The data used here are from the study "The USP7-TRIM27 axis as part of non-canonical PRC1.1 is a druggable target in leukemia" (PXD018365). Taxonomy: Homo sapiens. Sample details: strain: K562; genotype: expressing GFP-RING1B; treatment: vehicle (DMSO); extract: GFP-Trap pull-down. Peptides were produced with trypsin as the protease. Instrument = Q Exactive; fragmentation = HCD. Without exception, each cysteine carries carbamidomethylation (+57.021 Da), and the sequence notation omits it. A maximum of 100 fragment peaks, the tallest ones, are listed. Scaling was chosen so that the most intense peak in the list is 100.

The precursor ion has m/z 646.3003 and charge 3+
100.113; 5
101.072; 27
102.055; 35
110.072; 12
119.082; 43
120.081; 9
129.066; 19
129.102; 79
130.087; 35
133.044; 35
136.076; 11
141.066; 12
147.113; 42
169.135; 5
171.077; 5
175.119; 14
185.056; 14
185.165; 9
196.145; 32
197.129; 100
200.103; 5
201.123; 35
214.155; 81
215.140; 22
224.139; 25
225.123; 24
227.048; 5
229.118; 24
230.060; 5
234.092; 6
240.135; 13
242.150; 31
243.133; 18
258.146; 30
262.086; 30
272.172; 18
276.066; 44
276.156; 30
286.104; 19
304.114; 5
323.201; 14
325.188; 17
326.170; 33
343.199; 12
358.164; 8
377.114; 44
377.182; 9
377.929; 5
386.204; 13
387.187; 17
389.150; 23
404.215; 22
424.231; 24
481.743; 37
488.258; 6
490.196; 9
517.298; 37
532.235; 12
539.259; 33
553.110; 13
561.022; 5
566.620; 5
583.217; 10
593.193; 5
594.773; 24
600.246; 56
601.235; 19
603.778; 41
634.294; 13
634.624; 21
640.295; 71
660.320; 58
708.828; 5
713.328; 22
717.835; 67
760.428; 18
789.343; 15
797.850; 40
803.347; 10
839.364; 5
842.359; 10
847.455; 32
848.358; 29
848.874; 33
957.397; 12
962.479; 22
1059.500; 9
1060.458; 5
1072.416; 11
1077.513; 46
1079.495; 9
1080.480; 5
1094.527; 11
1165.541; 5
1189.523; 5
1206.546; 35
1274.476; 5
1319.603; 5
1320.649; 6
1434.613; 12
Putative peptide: QLTCDLEDDSDKLQEK
Match confidence: 99%
Formula: C78H129N21O34S | Monoisotopic mass: 1935.8732 Da | Explained intensity: 78% | Cleavages seen: 14 of 15 | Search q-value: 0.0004 | Protein: MAX gene-associated protein (MGA, Q8IWI9) | Residues: 1292-1307 | Species: Homo sapiens | Residues the ladder does not order: Q1-L2
Fragment annotation:
mz,ion
101.07,a1
102.06,immonium E
129.10,y1-H2O
130.09,y1-NH3
133.04,immonium C(cam)
147.11,y1
197.13,internal LT-H2O
201.12,internal DL-CO
214.16,a2
215.14,internal LT
224.14,b2-H2O
225.12,b2-NH3
229.12,internal DL
234.09,internal TC-CO
242.15,b2
243.13,internal LE
258.15,y2-H2O
262.09,internal TC
276.07,internal CD
276.16,y2
323.20,y5²⁺
325.19,b3-H2O
326.17,b3-NH3
343.20,b3
358.16,internal DLE
377.11,internal TCD
386.20,y3-H2O
387.19,y3-NH3
389.15,internal CDL
404.22,y3
424.23,y7²⁺
481.74,y8²⁺
490.20,internal LTCD
517.30,y4
532.24,y13³⁺
539.26,y9²⁺
594.77,y10-H2O²⁺
600.25,b5-H2O
601.24,b5-NH3
603.78,y10²⁺
640.30,prec-H2O³⁺
660.32,y11²⁺
708.83,y12-H2O²⁺
713.33,b6-H2O
717.84,y12²⁺
760.43,y6
789.34,y13-NH3²⁺
797.85,y13²⁺
839.36,y14-H2O²⁺
847.46,y7
957.40,b8-H2O
962.48,y8
1059.50,y9-H2O
1072.42,b9-H2O
1077.51,y9
1189.52,y10-NH3
1206.55,y10
1274.48,b11-H2O